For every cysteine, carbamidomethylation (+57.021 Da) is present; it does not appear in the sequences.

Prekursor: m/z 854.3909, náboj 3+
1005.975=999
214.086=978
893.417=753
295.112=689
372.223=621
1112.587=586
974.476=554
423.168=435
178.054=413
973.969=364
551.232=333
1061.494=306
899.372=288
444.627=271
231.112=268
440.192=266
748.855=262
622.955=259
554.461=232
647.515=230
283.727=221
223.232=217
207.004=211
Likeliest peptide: FM(ox)QQPQPEHM(ox)YPVNQSNTPQK - fairly high, 90%
Mods: oxidation on M2 and oxidation on M10
Molecular formula: C110H165N31O36S2
Calculated mass: 2560.1475 Da
Precursor error: +1.3 ppm
Intensity explained: 61%
Source protein: Protein WHI3 (WHI3, P34761)
Protein positions: 462-482
Protein's organism: Saccharomyces cerevisiae
Precursor neutral mass: 2560.151 Da
What each peak is:
- y(3), 372.223
- y(10), 1112.587
- y(15)++, 893.417
- y(17)++, 1005.975
- b(2), 295.112
- b(3), 423.168
- b(4), 551.232
- y(17)-CH4SO++, 973.969
- y(18)-NH3++, 1061.494
- b(2)-CH4SO, 231.112
- y(17)-CH4SO++ 13C, 974.476

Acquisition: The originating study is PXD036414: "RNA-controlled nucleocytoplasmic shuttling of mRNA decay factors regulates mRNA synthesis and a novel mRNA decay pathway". The sample was taken from Saccharomyces cerevisiae. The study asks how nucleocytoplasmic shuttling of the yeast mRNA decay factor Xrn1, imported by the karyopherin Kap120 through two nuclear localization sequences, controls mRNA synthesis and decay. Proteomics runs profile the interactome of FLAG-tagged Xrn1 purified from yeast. Sample details: treatment: anti-FLAG pull-down (bait Xrn1-FLAG); extract: SDS-PAGE in-gel tryptic digest. Proteins were subjected to digestion with trypsin. Mass spectrometer Q Exactive, fragmentation HCD.